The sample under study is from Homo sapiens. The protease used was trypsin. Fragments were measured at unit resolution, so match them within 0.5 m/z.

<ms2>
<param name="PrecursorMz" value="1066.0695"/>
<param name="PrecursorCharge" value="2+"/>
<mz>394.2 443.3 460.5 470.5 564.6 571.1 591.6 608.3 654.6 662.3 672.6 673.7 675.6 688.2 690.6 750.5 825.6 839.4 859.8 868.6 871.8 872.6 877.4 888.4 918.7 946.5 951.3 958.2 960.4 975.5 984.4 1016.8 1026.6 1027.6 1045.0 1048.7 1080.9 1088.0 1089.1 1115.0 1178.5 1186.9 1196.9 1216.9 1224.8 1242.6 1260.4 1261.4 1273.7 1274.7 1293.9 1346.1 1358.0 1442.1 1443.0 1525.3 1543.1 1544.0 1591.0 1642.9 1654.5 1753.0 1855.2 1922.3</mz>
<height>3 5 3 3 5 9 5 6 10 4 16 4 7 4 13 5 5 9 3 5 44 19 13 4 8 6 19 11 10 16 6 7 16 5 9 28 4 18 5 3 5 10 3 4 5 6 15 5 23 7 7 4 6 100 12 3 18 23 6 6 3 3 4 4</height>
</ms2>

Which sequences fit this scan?
IVM(ox)TQTPASVSEPVGGTVTIK, 99%

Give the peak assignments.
{"460.5": "y4+", "672.6": "b6-H2O+", "675.6": "y7+", "690.6": "b6+", "871.8": "y9+", "951.3": "y19-H2O++", "960.4": "y19++", "1016.8": "a10+", "1026.6": "b10-H2O+", "1045.0": "b10+", "1088.0": "y11+", "1089.1": "y11+ isotope", "1186.9": "y12+", "1273.7": "y13+", "1274.7": "y13+ isotope", "1358.0": "b13+", "1442.1": "y15+", "1443.0": "y15+ isotope", "1543.1": "y16+", "1753.0": "b18-H2O+", "1855.2": "b19-NH3+"}

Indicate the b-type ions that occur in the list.
b6, b10 and b13.

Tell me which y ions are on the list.
y4, y7, y9, y11, y12, y13, y15, y16 and y19.